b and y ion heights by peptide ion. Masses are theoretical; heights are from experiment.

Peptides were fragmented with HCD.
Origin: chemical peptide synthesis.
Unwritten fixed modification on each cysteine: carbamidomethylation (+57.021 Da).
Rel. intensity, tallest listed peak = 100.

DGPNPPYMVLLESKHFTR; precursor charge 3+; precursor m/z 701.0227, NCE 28
270.108 2 b3
280.651 2 y4²⁺
384.151 6 b4
388.214 1 y6²⁺
423.235 1 y3
481.204 1 b5
509.277 1 y8²⁺
560.294 5 y4
565.819 1 y9²⁺
680.874 2 y11²⁺
688.389 2 y5
762.406 3 y12²⁺
775.421 3 y6
810.932 23 y13²⁺
859.458 100 y14²⁺
904.464 3 y7
916.480 6 y15²⁺
965.006 1 y16²⁺
1017.548 2 y8
1130.632 2 y9
1229.700 2 y10

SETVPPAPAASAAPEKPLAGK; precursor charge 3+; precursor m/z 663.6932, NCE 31
147.113 1 y1
204.134 1 y2
217.082 11 b2
275.171 1 y3
307.205 1 y6²⁺
318.130 16 b3
417.198 3 b4
420.253 3 y8²⁺
455.771 1 y9²⁺
485.308 5 y5
613.403 1 y6
654.370 5 y14²⁺
689.888 1 y15²⁺
738.414 5 y16²⁺
786.941 100 y17²⁺
836.475 1 y18²⁺
839.499 4 y8
910.536 1 y9
981.573 1 y10
1068.605 1 y11
1139.642 1 y12
1307.732 2 y14
1378.769 1 y15
1475.822 1 y16

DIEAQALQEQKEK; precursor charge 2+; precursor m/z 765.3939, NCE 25
147.113 18 y1
229.118 40 b2
276.155 18 y2
358.161 55 b3
404.250 18 y3
429.198 38 b4
532.309 21 y4
551.299 16 y9²⁺
557.257 17 b5
586.817 67 y10²⁺
628.294 41 b6
651.338 100 y11²⁺
661.352 26 y5
692.341 2 b12²⁺
707.880 41 y12²⁺
741.378 21 b7
789.410 46 y6
869.436 8 b8
902.494 51 y7
973.531 70 y8
998.479 10 b9
1101.590 36 y9
1126.537 4 b10
1172.627 28 y10
1254.632 1 b11
1301.670 15 y11
1383.675 14 b12

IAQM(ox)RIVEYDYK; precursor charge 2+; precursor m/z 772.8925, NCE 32
147.113 37 y1
185.128 6 b2
310.176 100 y2
313.187 3 b3
425.203 12 y3
479.263 4 b8²⁺
588.266 13 y4
616.324 3 b5
618.308 4 b10²⁺
716.350 4 y11²⁺
717.309 11 y5
729.408 3 b6
816.377 2 y6
828.476 9 b7
957.519 14 b8
1085.563 2 y8
1120.582 5 b9
1235.609 42 b10
1398.672 6 b11

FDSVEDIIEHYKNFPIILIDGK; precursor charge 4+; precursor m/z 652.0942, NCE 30
147.113 10 y1
204.134 52 y2
263.103 100 b2
273.168 4 y5²⁺
319.161 27 y3
350.135 22 b3
432.245 30 y4
434.779 30 y8²⁺
545.329 50 y5
629.382 4 y11²⁺
638.368 5 y16³⁺
658.413 65 y6
710.914 5 y12²⁺
719.725 26 y18³⁺
738.854 6 b12²⁺
752.747 7 y19³⁺
771.497 15 y7
779.443 16 y13²⁺
781.758 46 y20³⁺
795.875 6 b13²⁺
820.100 15 y21³⁺
820.421 33 b21³⁺
843.964 28 y14²⁺
868.550 68 y8
900.506 31 y15²⁺
957.048 14 y16²⁺
974.478 5 b16²⁺
1014.562 36 y17²⁺
1079.083 51 y18²⁺
1129.662 11 y10

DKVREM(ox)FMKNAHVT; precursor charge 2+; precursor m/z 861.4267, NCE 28
110.071 2 Imm-H
219.134 1 y2
356.193 12 y3
427.230 3 y4
541.273 4 y5
669.368 2 y6
683.834 2 b11²⁺
752.363 48 b12²⁺
801.898 100 b13²⁺
803.913 14 y13²⁺
1053.486 2 b8
1181.581 4 b9
1295.624 2 b10
1366.661 3 b11